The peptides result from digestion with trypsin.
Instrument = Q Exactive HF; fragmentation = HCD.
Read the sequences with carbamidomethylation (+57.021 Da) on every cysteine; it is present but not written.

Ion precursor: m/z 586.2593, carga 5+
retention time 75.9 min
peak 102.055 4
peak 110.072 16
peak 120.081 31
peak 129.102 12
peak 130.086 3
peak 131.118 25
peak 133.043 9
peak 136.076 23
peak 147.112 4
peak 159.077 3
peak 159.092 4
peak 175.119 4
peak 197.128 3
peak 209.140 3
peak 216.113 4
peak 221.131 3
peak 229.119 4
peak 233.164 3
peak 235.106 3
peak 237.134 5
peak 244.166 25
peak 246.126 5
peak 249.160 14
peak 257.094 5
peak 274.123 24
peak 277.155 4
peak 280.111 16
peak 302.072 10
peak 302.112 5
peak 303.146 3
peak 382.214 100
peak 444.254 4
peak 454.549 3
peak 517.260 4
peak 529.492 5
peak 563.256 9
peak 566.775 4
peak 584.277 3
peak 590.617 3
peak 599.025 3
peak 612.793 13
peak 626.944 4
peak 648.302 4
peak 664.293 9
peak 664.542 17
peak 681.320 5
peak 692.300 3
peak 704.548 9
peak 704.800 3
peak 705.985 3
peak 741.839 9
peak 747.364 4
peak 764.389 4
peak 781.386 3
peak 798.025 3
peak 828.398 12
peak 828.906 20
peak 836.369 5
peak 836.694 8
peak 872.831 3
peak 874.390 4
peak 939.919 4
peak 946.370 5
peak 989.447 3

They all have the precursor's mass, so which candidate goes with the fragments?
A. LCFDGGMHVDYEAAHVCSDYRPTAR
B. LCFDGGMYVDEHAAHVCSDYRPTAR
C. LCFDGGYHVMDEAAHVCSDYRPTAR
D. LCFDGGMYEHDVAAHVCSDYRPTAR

Chosen: C (LCFDGGYHVMDEAAHVCSDYRPTAR). Matching the b and y ions to the spectrum gives 10 for A, 11 for B, 14 for C and 10 for D.

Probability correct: 99%
Peaks accounted for: 102.055 immonium E | 110.072 immonium H | 120.081 immonium F | 133.043 immonium C(cam) | 136.076 immonium Y | 175.119 y(1) | 209.140 int HV-CO | 237.134 int HV | 246.126 a(2) | 274.123 b(2) | 382.214 y(6)++ | 444.254 y(4) | 454.549 y(11)+++ | 563.256 y(9)++ | 612.793 y(10)++ | 626.944 y(16)+++ | 681.320 y(11)++ | 798.025 y(21)+++ | 836.369 y(22)+++ | 874.390 y(15)++ | 939.919 y(16)++ | 989.447 y(17)++